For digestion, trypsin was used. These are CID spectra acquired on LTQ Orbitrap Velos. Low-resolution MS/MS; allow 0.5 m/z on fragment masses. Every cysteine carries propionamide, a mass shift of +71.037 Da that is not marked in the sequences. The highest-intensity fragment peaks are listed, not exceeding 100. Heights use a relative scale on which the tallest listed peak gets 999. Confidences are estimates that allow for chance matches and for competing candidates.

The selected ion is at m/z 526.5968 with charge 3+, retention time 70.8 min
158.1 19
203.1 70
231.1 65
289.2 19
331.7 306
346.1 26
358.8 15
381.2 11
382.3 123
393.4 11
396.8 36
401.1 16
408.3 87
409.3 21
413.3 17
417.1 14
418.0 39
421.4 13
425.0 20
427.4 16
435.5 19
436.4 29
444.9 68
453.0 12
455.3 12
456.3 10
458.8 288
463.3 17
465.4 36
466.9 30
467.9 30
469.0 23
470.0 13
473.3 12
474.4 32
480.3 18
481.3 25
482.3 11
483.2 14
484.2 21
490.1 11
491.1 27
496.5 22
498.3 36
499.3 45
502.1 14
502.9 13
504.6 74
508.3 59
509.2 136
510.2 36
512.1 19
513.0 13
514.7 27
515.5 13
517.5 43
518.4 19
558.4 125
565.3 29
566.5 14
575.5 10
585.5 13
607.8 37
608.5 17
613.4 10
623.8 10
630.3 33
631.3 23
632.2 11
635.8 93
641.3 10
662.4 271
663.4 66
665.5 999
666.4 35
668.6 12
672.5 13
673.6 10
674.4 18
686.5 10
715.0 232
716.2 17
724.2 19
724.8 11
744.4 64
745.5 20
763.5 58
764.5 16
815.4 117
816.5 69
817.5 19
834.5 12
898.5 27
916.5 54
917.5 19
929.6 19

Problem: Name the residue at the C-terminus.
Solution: Residue: arginine (R).

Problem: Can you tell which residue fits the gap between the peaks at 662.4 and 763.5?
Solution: The distance between the peaks is 101.1, which fits the residue mass of threonine (T), 101.0.

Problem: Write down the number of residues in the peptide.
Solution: It contains 14 residues.

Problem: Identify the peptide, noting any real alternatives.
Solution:
#1 MVDVWLATPFEGGR | secure

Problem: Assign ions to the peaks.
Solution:
203.1	a_2
231.1	b_2
331.7	y_6^2+
346.1	b_3
382.3	y_7^2+
408.3	b_7^2+
458.8	b_8^2+
474.4	y_9^2+
558.4	y_10-H2O^2+
565.3	y_5
662.4	y_6
663.4	y_6 iso1
715.0	y_13-H2O^2+
744.4	b_6
745.5	b_6 iso1
763.5	y_7
764.5	y_7 iso1
815.4	b_7
816.5	b_7 iso1
916.5	b_8
917.5	b_8 iso1

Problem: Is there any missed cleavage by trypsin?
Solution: Missed cleavages: none.

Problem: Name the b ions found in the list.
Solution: b2, b3, b6, b7 and b8.

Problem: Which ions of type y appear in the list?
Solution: y5, y6, y7 and y9.